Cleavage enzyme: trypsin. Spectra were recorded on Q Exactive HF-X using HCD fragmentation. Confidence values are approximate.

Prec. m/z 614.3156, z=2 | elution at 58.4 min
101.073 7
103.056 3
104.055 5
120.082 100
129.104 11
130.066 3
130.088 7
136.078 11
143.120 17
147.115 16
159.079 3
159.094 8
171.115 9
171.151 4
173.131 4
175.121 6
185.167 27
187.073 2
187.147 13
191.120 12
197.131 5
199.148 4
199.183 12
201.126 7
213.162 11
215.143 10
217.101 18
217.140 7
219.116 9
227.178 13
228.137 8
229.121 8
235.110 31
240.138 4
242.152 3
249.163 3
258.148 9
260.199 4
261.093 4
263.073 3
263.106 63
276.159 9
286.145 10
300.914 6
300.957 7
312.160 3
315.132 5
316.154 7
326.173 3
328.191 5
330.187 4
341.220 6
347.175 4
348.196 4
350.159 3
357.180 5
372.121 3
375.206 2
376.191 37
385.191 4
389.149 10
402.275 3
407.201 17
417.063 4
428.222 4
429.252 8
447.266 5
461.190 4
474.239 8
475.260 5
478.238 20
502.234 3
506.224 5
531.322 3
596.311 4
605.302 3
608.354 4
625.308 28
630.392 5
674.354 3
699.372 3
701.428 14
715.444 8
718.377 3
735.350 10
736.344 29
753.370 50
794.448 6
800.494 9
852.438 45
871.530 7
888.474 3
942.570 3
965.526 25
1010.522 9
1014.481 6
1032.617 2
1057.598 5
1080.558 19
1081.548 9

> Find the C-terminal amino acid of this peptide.
Lysine (K)

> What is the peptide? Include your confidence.
FDLVQFAMEK
Estimated confidence: 99%
Could also be: none

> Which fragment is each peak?
147.115 (y1), 276.159 (y2), 407.201 (y3), 478.238 (y4), 625.308 (y5), 753.370 (y6), 852.438 (y7), 965.526 (y8), 1080.558 (y9), 263.106 (b2), 376.191 (b3), 475.260 (b4), 129.104 (y1-H2O), 130.088 (y1-NH3), 258.148 (y2-H2O), 736.344 (y6-NH3), 235.110 (a2), 348.196 (a3), 447.266 (a4), 185.167 (int. LV-CO), 191.120 (int. FA-CO), 201.126 (int. DL-CO), 213.162 (int. LV), 219.116 (int. FA), 228.137 (int. VQ), 229.121 (int. DL), 261.093 (int. ME), 328.191 (int. DLV), 341.220 (int. LVQ), 347.175 (int. QFA), 350.159 (int. FAM), 375.206 (int. VQF), 101.073 (immonium Q), 104.055 (immonium M), 120.082 (immonium F)

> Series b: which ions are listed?
b2, b3 and b4.

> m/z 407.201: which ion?
m/z 407.201 = y3; the last 3 residues (MEK), charge 1+.

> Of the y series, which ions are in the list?
y1, y2, y3, y4, y5, y6, y7, y8 and y9.

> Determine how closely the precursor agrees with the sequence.
+13.1 ppm, based on a calculated m/z of 614.3075.